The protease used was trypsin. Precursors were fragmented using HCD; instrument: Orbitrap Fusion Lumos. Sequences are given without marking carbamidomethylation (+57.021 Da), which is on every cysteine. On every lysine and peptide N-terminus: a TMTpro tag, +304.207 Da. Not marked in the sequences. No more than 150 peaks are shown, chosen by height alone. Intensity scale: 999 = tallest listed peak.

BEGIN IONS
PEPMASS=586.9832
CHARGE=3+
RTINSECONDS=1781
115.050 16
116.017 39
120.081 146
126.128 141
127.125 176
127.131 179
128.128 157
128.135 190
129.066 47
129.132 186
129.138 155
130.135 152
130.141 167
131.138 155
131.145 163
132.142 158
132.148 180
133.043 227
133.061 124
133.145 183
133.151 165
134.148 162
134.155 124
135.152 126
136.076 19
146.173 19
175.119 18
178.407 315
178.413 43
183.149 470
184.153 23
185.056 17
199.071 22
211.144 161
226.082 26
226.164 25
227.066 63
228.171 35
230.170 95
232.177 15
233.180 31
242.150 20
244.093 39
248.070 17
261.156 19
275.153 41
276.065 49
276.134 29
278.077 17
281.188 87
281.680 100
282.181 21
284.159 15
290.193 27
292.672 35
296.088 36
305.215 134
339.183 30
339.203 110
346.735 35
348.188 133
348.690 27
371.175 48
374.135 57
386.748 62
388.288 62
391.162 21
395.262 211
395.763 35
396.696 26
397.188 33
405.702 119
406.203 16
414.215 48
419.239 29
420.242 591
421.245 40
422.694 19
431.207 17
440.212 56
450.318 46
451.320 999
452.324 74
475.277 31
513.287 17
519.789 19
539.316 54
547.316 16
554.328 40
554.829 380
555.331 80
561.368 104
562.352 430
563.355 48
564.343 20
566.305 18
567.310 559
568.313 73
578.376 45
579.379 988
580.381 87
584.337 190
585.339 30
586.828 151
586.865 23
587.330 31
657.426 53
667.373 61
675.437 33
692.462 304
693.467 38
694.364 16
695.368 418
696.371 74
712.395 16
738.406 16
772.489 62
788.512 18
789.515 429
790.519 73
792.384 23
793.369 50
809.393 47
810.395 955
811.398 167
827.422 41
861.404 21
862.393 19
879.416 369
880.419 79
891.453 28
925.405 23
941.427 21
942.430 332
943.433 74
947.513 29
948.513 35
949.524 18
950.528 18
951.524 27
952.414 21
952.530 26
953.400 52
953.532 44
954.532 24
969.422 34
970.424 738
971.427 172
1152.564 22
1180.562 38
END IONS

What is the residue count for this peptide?
Residues: 9.

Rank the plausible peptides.
DFQDCPLQK, 99%

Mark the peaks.
m/z 451.32: y1
m/z 579.38: y2
m/z 810.40: b4
m/z 970.42: b5
m/z 420.24: b1
m/z 567.31: b2
m/z 183.15: int PL-CO
m/z 562.35: y2-NH3
m/z 789.52: y4
m/z 695.37: b3
m/z 942.43: a5
m/z 692.46: y3
m/z 133.04: imm C(cam)
m/z 395.26: y4++
m/z 128.14: tag reporter
m/z 129.13: tag reporter
m/z 133.15: tag reporter
m/z 132.15: tag reporter
m/z 127.13: tag reporter
m/z 127.13: tag reporter
m/z 971.43: b5 13C
m/z 130.14: tag reporter
m/z 811.40: b4 13C
m/z 133.15: tag reporter
m/z 131.15: tag reporter
m/z 134.15: tag reporter
m/z 211.14: int PL
m/z 132.14: tag reporter
m/z 128.13: tag reporter
m/z 131.14: tag reporter
m/z 129.14: tag reporter
m/z 130.14: tag reporter
m/z 120.08: imm F
m/z 126.13: tag reporter
m/z 305.22: intact tag
m/z 135.15: tag reporter
m/z 134.16: tag reporter
m/z 339.20: int PLQ
m/z 561.37: y2-H2O
m/z 281.68: y2-NH3++
m/z 580.38: y2 13C
m/z 943.43: a5 13C
m/z 452.32: y1 13C
m/z 696.37: b3 13C
m/z 790.52: y4 13C
m/z 568.31: b2 13C
m/z 772.49: y4-NH3
m/z 386.75: y4-NH3++
m/z 667.37: a3
m/z 539.32: a2
m/z 953.40: b5-NH3
m/z 793.37: b4-NH3
m/z 276.07: int DC
m/z 371.18: int CPL
m/z 563.36: y2-NH3 13C
m/z 421.25: b1 13C
m/z 244.09: int QD
m/z 1180.56: b7
m/z 693.47: y3 13C
m/z 395.76: y4++ 13C
m/z 346.74: y3++
m/z 675.44: y3-NH3
m/z 475.28: y5++
m/z 276.13: int FQ
m/z 290.19: y2++
m/z 226.16: y1++
m/z 184.15: int PL-CO 13C
m/z 792.38: b4-H2O
m/z 1152.56: a7
m/z 282.18: y2-NH3++ 13C
m/z 391.16: int FQD
m/z 952.41: b5-H2O
m/z 242.15: int LQ
m/z 248.07: int DC-CO

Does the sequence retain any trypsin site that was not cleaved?
No missed cleavages.

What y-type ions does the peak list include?
y1, y2, y3, y4 and y5.